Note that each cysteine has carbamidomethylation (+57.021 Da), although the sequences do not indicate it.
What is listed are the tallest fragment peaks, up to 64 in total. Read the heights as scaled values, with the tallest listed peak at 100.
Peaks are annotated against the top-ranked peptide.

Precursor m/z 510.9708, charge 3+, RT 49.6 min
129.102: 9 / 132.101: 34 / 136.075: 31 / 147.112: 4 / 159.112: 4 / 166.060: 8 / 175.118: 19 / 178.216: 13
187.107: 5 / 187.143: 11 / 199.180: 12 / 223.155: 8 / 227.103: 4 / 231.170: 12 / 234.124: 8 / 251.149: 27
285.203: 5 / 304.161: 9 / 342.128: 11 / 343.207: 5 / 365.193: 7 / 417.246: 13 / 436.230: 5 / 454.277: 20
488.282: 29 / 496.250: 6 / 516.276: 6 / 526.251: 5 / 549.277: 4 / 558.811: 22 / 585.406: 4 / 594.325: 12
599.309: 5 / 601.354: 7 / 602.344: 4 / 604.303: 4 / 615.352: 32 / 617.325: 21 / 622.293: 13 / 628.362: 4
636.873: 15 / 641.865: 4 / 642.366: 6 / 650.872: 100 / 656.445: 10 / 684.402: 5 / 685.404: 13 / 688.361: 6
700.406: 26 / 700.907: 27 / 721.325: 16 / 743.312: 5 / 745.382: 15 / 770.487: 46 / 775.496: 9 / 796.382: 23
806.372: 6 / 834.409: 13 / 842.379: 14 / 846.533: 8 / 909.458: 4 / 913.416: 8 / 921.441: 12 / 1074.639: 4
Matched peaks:
* 132.101 = y1
* 231.170 = y2
* 285.203 = b2
* 775.496 = b7
* 558.811 = b10++
* 615.352 = b11++
* 650.872 = b12++
* 700.406 = b13++
* 641.865 = b12-H2O++
* 342.128 = int. PED
* 526.251 = int. PEDLA
* 642.366 = b12-H2O++ 13C
* 700.907 = b13++ 13C
Suggested sequence: RKPKPPAPEDLAVI
ID confidence: high, 85%
Other candidates: none in contention
Mods: none; Calculated monoisotopic mass: 1529.8930 Da; Precursor mass error: -1.6 ppm; Intensity explained: 34%; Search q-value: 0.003; Protein match: Long-chain-fatty-acid--CoA ligase 1 (ACSL1, P33121); Protein's organism: Homo sapiens; Precursor neutral mass: 1529.891 Da; Order taken from the database: R1-K2, P3-A7, P8-D10

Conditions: The sample analysed here came from Homo sapiens. Recorded for this sample: material: retinal pigment epithelium, organelle-enriched fraction; clinical group: early AMD (Minnesota Grading System stage 2). Digestion enzyme: trypsin. The experiment used Orbitrap Fusion Lumos as its mass spectrometer.